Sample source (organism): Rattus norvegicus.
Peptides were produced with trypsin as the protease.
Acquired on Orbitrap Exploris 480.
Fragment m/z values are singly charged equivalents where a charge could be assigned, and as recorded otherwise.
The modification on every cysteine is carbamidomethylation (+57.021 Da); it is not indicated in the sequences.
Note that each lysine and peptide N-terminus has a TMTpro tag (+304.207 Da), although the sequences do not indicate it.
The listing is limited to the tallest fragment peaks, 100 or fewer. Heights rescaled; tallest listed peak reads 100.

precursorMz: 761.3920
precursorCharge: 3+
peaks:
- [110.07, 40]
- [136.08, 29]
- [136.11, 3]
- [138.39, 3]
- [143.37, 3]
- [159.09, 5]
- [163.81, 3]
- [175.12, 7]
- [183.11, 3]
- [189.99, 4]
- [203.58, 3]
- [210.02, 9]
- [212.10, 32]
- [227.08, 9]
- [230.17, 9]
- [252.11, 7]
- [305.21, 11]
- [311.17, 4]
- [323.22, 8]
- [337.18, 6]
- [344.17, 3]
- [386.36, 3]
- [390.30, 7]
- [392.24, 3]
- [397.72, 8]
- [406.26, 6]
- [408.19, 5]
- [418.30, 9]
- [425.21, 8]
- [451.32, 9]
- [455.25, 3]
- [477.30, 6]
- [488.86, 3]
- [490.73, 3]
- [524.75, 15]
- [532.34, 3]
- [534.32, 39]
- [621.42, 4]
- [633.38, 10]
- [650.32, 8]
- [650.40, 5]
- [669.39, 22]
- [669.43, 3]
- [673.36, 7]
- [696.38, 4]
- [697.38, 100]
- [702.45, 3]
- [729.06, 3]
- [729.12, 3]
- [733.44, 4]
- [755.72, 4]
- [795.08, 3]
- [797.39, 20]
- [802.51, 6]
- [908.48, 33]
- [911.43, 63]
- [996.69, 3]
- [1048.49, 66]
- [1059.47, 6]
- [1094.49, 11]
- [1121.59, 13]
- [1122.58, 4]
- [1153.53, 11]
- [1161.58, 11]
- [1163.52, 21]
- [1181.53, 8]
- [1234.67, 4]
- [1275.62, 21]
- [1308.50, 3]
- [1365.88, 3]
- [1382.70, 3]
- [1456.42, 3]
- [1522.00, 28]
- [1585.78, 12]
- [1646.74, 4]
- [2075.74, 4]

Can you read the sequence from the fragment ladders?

Precursor: m/z 761.3920; charge: 3+; neutral mass: 2281.154 Da.

Beginning at water plus a proton (19.018), read the y ions from the C-terminus:
y1 175.12: +156.10 = R
y(n) 650.32: +475.20 = an open gap
y(n) 797.39: +147.07 = F
y(n) 911.43: +114.04 = N
y(n) 1048.49: +137.06 = H
y(n) 1161.58: +113.09 = L/I
y(n) 1275.62: +114.04 = N
y(n) 1585.78: +310.16 = an open gap
Gap between the last y ion and the whole peptide (MH+): 696.38 = an open gap

b ions: N-terminus first, starting mass one proton (1.007):
b1 406.26: +405.25 = T with the terminal +304.21
b2 477.30: +71.04 = A
b3 534.32: +57.02 = G
b4 697.38: +163.06 = Y
b6 908.48: +211.10 = possibly N + P
b8 1121.59: +213.11 = possibly G + R, or N + V
b9 1234.67: +113.08 = L/I

Joining the ladders at b 908.48 and y 1275.62: 99.07 = V

From these steps alone: TAGY[211.10]VNLHNF[475.20]R. Any L could be I.

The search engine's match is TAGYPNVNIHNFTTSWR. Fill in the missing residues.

211.10: PN, 211.096 by calculation
475.20: TTSW, 475.207 by calculation
Its calculated mass is 2281.156 Da, and the precursor gives 2281.154.

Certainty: secure
Peak assignments: Imm-H at 110.07, Imm-Y at 136.08, Imm-W at 159.09, y1 at 175.12, internal-PN at 212.10, internal-HN at 252.11, cleaved tag at 305.21, internal-PNV at 311.17, y2-NH3 at 344.17, b1 at 406.26, internal-PNVN at 425.21, b2 at 477.30, y8^2 at 524.75, b3 at 534.32, y5 at 650.32, a4 at 669.39, b4 at 697.38, parent-NH3^3 at 755.72, y6 at 797.39, b6 at 908.48, y7 at 911.43, y8 at 1048.49, b8 at 1121.59, y9 at 1161.58, b9 at 1234.67, y10 at 1275.62, y13 at 1585.78